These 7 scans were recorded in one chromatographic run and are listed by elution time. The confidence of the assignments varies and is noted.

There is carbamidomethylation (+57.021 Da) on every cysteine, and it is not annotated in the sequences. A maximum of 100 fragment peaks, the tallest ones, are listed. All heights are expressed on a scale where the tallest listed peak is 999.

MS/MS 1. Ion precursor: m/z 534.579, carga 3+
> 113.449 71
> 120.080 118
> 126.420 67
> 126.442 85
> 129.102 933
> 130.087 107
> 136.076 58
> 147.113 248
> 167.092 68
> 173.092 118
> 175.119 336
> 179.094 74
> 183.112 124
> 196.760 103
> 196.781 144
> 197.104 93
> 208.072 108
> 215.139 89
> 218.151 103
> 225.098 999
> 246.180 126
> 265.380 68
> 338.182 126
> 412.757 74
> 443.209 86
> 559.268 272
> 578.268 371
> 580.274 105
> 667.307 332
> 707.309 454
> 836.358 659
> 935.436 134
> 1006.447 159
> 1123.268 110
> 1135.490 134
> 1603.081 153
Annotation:
* 175.12 = y1+
* 197.10 = a2+
* 225.10 = b2+
* 338.18 = b3+
* 578.27 = y4+
* 667.31 = b6+
* 707.31 = y5+
* 836.36 = y6+
* 935.44 = y7+
* 1006.45 = y8+
* 1135.49 = y9+
Plausible peptides:
  SHIEEAVEECKDR 0.99
Chemical formula: C64H104N20O26S | Explained intensity: 51% | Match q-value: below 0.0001 | Source protein: Uncharacterized protein (SMACR_03214, A0A8S8ZYW8) | Residues the ladder does not order: S1-H2, C10-D12

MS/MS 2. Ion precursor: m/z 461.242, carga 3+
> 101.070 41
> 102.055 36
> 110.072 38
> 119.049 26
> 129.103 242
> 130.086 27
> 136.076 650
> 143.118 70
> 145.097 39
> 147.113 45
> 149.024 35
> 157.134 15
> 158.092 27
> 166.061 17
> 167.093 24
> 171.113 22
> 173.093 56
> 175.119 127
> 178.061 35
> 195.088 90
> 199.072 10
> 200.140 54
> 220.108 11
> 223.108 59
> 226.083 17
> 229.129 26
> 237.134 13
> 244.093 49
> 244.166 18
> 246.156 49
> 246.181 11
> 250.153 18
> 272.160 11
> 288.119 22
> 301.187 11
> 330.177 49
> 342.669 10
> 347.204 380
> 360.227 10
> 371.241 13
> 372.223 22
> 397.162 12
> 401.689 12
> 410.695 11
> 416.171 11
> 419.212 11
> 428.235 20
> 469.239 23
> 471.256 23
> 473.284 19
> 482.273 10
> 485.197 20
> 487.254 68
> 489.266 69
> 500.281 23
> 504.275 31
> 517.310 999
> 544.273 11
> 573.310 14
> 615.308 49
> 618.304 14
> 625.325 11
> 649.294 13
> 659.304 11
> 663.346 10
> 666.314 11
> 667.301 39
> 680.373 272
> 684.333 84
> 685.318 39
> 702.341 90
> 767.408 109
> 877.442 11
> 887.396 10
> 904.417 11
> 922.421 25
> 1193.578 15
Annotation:
* 101.07 = imm Q
* 136.08 = imm Y
* 143.12 = int GI-CO
* 145.10 = int TA-CO
* 158.09 = y1-NH3+
* 171.11 = int GI
* 173.09 = int TA
* 175.12 = y1+
* 200.14 = b2+
* 229.13 = y2-NH3+
* 244.09 = int DQ
* 246.16 = y2+
* 250.15 = y5-H2O++
* 272.16 = int GIT
* 288.12 = int TAD
* 301.19 = b3+
* 330.18 = y3-NH3+
* 342.67 = b7-H2O++
* 347.20 = y3+
* 372.22 = b4+
* 469.24 = b5-H2O+
* 487.25 = b5+
* 500.28 = y5-NH3+
* 517.31 = y5+
* 615.31 = b6+
* 663.35 = y6-NH3+
* 680.37 = y6+
* 684.33 = b7-H2O+
* 685.32 = b7-NH3+
* 702.34 = b7+
* 767.41 = y7+
* 904.42 = b9-H2O+
* 922.42 = b9+
Plausible peptides:
  AKTADQSYGITAR 0.98
Chemical formula: C58H96N18O21 | Explained intensity: 75% | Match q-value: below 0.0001 | Source protein: RRM domain-containing protein (SMACR_00702, A0A8S8ZWS9) | Residues the ladder does not order: A1-K2

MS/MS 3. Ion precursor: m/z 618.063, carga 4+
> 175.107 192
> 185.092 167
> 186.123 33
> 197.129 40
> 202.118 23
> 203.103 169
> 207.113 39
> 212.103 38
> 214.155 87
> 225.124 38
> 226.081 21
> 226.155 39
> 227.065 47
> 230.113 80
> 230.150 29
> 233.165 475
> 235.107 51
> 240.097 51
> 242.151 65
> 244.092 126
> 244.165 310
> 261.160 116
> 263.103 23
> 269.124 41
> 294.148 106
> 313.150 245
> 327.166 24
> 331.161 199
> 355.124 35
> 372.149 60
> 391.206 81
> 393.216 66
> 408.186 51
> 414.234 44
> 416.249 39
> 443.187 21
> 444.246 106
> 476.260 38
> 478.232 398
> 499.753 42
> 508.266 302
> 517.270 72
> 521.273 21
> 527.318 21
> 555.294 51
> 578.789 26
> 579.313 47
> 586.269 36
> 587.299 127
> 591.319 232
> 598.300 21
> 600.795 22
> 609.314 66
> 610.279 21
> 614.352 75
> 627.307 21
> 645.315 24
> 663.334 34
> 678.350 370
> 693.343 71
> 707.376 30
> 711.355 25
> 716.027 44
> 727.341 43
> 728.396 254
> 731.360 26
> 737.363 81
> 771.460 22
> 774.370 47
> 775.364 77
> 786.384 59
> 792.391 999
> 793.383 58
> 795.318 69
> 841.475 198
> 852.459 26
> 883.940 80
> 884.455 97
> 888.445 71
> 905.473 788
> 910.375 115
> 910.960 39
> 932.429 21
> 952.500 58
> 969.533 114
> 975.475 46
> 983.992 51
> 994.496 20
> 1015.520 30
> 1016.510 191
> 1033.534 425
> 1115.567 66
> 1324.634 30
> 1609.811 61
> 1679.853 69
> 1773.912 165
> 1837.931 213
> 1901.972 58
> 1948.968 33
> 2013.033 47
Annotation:
* 230.15 = y2-CH4SO+
* 233.17 = a2+
* 261.16 = b2+
* 294.15 = y2+
* 393.22 = y3+
* 517.27 = y9-H2O++
* 579.31 = y5+
* 707.38 = y6+
* 883.94 = y17++
* 910.96 = y18-NH3++
* 1033.53 = y9-H2O+
* 1324.63 = y12+
* 1679.85 = y16+
* 1837.93 = y18+
* 1948.97 = y19-NH3+
Plausible peptides:
  LFDQQASAGKVSEGTDKQSVVM(ox)K 0.90
Chemical formula: C104H173N29O38S | Explained intensity: 18% | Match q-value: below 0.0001 | Source protein: DUF7721 domain-containing protein (SMACR_00186, A0A8S9A4J2) | Residues the ladder does not order: L1-F2, D3-Q5, A8-V11, S12-K17, S19-V20, M22-K23
Likely interfering peptide: TTQLNSISM(ox)PK (2+, m/z 618.32): b2+ 203.10, y2+ 244.17, b3+ 331.16, b4+ 444.25, y4+ 478.23, y5+ 591.32, b6+ 645.32, y6+ 678.35, y7+ 792.39, y8+ 905.47

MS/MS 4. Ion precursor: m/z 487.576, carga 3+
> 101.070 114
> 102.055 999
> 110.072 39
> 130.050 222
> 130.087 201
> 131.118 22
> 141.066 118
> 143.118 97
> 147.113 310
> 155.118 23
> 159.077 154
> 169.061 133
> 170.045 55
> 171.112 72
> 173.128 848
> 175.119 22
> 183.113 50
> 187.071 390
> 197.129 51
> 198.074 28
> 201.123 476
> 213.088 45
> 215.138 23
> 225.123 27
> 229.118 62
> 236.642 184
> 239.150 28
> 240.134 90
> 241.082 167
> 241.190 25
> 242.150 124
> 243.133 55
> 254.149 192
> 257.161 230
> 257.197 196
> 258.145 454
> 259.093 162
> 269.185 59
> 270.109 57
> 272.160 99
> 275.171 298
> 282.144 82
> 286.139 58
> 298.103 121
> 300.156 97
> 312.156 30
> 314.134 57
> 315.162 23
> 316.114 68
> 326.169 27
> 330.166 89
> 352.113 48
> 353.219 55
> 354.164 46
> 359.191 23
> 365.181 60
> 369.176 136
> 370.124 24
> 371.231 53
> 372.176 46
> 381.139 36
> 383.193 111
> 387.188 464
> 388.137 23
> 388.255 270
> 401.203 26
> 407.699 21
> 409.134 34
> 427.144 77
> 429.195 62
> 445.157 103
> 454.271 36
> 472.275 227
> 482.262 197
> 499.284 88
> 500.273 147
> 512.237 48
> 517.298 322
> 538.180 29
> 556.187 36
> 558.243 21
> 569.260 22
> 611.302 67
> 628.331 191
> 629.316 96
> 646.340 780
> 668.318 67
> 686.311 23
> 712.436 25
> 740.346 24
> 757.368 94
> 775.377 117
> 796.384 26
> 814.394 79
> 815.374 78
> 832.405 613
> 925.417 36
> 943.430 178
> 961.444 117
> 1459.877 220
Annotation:
* 101.07 = imm Q
* 102.06 = imm E
* 130.09 = y1-NH3+
* 143.12 = int GI-CO
* 147.11 = y1+
* 159.08 = int EG-CO
* 169.06 = int EG-H2O
* 171.11 = int GI
* 173.13 = a2+
* 183.11 = b2-H2O+
* 187.07 = int EG
* 201.12 = b2+
* 215.14 = int IE-CO
* 225.12 = int IE-H2O
* 229.12 = int VE
* 241.08 = int EE-H2O
* 242.15 = int IQ
* 243.13 = int IE
* 257.16 = y2-H2O+
* 258.15 = y2-NH3+
* 259.09 = int EE
* 275.17 = y2+
* 282.14 = int EGI-H2O
* 286.14 = int VEG
* 298.10 = int EGE-H2O
* 300.16 = int EGI
* 312.16 = b3-H2O+
* 315.16 = y5-NH3++
* 316.11 = int EGE
* 330.17 = b3+
* 354.16 = int EEI-H2O
* 359.19 = a4+
* 369.18 = b4-H2O+
* 370.12 = int EEE-H2O
* 371.23 = y3-NH3+
* 372.18 = int EEI
* 387.19 = b4+
* 388.14 = int EEE
* 388.26 = y3+
* 407.70 = y7-H2O++
* 429.20 = int EGIE
* 445.16 = int EGEE
* 472.28 = a5+
* 482.26 = b5-H2O+
* 499.28 = y4-H2O+
* 500.27 = b5+
* 517.30 = y4+
* 611.30 = b6-H2O+
* 628.33 = y5-H2O+
* 629.32 = b6+
* 646.34 = y5+
* 668.32 = b7-H2O+
* 757.37 = y6-H2O+
* 775.38 = y6+
* 814.39 = y7-H2O+
* 815.37 = b8+
* 832.41 = y7+
* 943.43 = y8-H2O+
* 961.44 = y8+
Plausible peptides:
  TVEGIEGEEEIQK 0.99
Chemical formula: C61H101N15O26 | Explained intensity: 80% | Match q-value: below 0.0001 | Source protein: dihydroxy-acid dehydratase (SMACR_02039, A0A8S8ZSF6) | Residues the ladder does not order: T1-V2

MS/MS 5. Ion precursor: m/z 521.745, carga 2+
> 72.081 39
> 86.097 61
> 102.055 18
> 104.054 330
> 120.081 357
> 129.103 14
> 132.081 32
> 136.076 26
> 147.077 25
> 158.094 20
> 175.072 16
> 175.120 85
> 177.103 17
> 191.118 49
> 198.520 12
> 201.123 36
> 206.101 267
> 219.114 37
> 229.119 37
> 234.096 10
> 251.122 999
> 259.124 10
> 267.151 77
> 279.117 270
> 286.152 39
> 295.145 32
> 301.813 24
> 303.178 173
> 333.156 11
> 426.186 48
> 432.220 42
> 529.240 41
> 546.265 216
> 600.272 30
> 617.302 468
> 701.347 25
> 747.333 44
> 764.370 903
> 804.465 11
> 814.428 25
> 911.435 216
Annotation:
* 104.05 = imm M
* 120.08 = imm F
* 158.09 = y1-NH3+
* 175.12 = y1+
* 191.12 = int FA-CO
* 219.11 = int FA
* 251.12 = a2+
* 279.12 = b2+
* 747.33 = y6-NH3+
* 764.37 = y6+
* 911.44 = y7+
Plausible peptides:
  MFAMRACR 0.60

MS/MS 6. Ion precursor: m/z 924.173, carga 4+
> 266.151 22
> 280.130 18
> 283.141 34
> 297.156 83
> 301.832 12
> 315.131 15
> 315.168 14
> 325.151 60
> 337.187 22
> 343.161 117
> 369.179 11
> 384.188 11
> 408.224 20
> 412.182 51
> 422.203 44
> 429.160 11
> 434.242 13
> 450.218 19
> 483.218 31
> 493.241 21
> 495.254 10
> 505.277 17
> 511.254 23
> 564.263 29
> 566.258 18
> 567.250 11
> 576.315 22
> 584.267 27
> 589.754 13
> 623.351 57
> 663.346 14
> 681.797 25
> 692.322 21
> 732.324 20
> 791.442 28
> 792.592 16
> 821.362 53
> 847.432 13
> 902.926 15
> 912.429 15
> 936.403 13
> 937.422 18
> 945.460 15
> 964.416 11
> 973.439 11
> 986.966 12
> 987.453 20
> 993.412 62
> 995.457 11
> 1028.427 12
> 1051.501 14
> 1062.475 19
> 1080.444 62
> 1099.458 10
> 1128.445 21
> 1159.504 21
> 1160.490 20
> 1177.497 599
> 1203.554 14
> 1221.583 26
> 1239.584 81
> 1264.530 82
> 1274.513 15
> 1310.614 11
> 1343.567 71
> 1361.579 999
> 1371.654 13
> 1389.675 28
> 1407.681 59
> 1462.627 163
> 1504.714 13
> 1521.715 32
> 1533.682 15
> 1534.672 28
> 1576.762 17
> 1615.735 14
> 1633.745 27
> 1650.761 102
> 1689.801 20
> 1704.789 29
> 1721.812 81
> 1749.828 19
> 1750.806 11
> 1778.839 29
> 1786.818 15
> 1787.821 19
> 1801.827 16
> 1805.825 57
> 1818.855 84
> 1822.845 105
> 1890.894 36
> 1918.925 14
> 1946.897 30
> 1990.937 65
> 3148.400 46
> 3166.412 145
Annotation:
* 266.15 = int PAP
* 283.14 = int PAN
* 315.13 = int ANE
* 315.17 = a3+
* 325.15 = b3-H2O+
* 337.19 = int APPA
* 343.16 = b3+
* 369.18 = int PSPS
* 384.19 = int TPAN
* 408.22 = int PPAAA
* 412.18 = int PANE
* 422.20 = b4-H2O+
* 429.16 = int PESD
* 434.24 = int PAPPA
* 450.22 = y4+
* 483.22 = int PANEA
* 493.24 = b5-H2O+
* 495.25 = int PPAAAS
* 505.28 = int PAPPAA
* 511.25 = b5+
* 564.26 = y5+
* 584.27 = int PANEAT
* 692.32 = y6+
* 821.36 = y7+
* 847.43 = b9+
* 964.42 = y19-NH3++
* 973.44 = y29+++
* 993.41 = y9+
* 1080.44 = y10+
* 1177.50 = y11+
* 1264.53 = y12+
* 1343.57 = y13-H2O+
* 1361.58 = y13+
* 1462.63 = y14+
* 1534.67 = y31-H2O++
* 1749.83 = b18+
* 3166.41 = y32-NH3+
Plausible peptides:
  ENVPAPPAAASKPESDSTPANEATPSPSGDEQNSESK 0.90
Chemical formula: C151H237N43O65 | Explained intensity: 64% | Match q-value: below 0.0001 | Source protein: HECT-type E3 ubiquitin transferase (SMACR_06263, A0A8S8ZDN5) | Residues the ladder does not order: E1-V3, P4-A5, P6-A8, A10-T18, P19-A23, G29-D30, S34-K37

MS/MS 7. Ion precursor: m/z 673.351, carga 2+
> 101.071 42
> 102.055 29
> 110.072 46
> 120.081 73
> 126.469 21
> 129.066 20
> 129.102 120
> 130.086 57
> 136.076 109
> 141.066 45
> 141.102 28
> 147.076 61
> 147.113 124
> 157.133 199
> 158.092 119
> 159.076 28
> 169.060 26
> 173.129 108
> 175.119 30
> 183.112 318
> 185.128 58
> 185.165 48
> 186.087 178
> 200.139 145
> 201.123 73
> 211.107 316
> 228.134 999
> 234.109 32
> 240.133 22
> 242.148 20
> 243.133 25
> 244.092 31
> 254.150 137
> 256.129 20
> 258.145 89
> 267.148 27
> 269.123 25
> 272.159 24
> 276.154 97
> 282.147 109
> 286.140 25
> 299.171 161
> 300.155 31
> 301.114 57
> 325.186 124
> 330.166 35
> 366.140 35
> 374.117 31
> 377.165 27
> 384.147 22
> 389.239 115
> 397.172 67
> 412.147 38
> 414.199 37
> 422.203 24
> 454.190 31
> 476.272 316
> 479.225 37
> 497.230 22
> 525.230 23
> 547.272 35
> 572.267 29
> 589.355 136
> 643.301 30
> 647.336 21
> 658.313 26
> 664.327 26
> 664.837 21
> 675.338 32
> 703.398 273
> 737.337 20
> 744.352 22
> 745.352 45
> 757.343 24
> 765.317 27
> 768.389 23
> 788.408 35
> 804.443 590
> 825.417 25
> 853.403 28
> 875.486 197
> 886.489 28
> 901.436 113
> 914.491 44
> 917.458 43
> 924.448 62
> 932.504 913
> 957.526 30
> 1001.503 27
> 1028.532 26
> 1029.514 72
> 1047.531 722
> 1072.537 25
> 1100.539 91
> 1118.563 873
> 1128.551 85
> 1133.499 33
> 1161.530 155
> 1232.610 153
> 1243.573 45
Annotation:
* 101.07 = int GA-CO
* 102.06 = imm E
* 129.07 = int GA
* 129.10 = y1-H2O+
* 130.09 = y1-NH3+
* 147.11 = y1+
* 158.09 = int NA-CO
* 173.13 = int LS-CO
* 183.11 = int LS-H2O
* 186.09 = int NA
* 200.14 = a2+
* 201.12 = int LS
* 211.11 = b2-NH3+
* 228.13 = b2+
* 243.13 = int LE
* 244.09 = int ADG
* 258.15 = y2-H2O+
* 276.15 = y2+
* 282.15 = b3-NH3+
* 299.17 = b3+
* 301.11 = int NAD
* 330.17 = int SLE
* 389.24 = y3+
* 397.17 = b4-NH3+
* 414.20 = b4+
* 454.19 = b5-NH3+
* 476.27 = y4+
* 525.23 = b6-NH3+
* 589.36 = y5+
* 643.30 = b7+
* 664.84 = parent-NH3++
* 703.40 = y6+
* 757.34 = b8+
* 804.44 = y7+
* 853.40 = b9-NH3+
* 875.49 = y8+
* 914.49 = y9-H2O+
* 932.50 = y9+
* 1029.51 = y10-H2O+
* 1047.53 = y10+
* 1118.56 = y11+
* 1232.61 = y12+
Plausible peptides:
  LNADGATNLSLEK 0.99
Chemical formula: C56H96N16O22 | Explained intensity: 75% | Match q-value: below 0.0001 | Source protein: Transaldolase (SMACR_05032, A0A8S9A325) | Residues the ladder does not order: none
Likely interfering peptide: AIDEEIQAVDDK (2+, m/z 673.33): b2+ 185.13, b3+ 300.16, y3+ 377.17, y5+ 547.27, y8+ 917.46, y10+ 1161.53

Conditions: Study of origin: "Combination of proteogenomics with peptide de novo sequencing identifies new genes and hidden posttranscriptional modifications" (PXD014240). Sample source (organism): Sordaria macrospora. Sample details: strain: R19027 (wild type); genotype: wild type; genome: PRJNA391581; material: mycelium; time: 7 days; medium: BMM liquid medium; method: trypsin digestion, pH 8. The proteins underwent trypsin digestion.